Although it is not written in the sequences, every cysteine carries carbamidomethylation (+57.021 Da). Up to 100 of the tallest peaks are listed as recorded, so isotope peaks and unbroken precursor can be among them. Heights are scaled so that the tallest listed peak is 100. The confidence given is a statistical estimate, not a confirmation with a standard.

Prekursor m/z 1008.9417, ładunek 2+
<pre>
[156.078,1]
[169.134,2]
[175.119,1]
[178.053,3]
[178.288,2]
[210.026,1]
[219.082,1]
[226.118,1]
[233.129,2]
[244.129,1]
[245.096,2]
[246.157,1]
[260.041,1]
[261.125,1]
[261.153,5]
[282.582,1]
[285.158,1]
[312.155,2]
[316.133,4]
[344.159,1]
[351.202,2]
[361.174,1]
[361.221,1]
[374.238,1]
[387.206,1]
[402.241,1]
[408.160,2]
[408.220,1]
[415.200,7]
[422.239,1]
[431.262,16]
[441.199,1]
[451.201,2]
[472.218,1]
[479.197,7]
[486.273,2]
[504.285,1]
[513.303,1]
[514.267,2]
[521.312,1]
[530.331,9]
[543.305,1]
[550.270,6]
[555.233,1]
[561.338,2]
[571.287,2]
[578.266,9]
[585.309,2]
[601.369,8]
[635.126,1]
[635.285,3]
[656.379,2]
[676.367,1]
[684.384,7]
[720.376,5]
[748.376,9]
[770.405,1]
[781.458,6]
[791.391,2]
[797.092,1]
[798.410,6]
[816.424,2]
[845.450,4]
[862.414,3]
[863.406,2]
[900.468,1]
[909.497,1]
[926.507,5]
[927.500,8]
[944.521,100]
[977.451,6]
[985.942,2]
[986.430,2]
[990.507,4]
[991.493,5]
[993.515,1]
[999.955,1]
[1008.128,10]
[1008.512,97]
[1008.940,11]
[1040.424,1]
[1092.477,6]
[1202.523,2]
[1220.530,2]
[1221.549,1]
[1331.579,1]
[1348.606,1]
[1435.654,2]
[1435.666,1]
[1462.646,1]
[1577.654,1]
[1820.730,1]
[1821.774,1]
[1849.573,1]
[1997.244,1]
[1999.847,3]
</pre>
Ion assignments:
169.134 → a2+
175.119 → y1+
312.155 → b3+
361.221 → y3+
441.199 → b4+
555.233 → b5+
561.338 → y5+
676.367 → y6+
791.391 → y7+
977.451 → y9+
999.955 → precursor-H2O++
1008.940 → precursor++
1040.424 → b9+
1092.477 → y10+
1202.523 → y11-H2O+
1220.530 → y11+
1331.579 → y12-NH3+
1348.606 → y12+
1462.646 → y13+
1820.730 → y16+
Candidates: {"PVDENNQQDGEDDSLVSR": "90%"}
Chemical formula: C79H125N25O37 | Precursor error: +1.0 ppm | Cleavages seen: 13 of 17 | Organism: Mus musculus | Order not shown by the fragments: P1-V2, G10-E11, S14-L15, V16-S17

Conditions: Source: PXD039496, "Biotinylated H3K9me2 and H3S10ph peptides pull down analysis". The biological material was derived from Mus musculus. Experimental condition: strain: EGFP-SSC cell line; material: spermatogonial stem cell lysate; treatment: H3K9me2 peptide bait; time: 48 h differentiation co-culture; extract: biotin-streptavidin peptide pull-down, on-bead digest. Proteolytic enzyme: trypsin. Spectra from Orbitrap Fusion Lumos. The peak lists were processed by MaxQuant, which moves fragments of known charge to their 1+ m/z.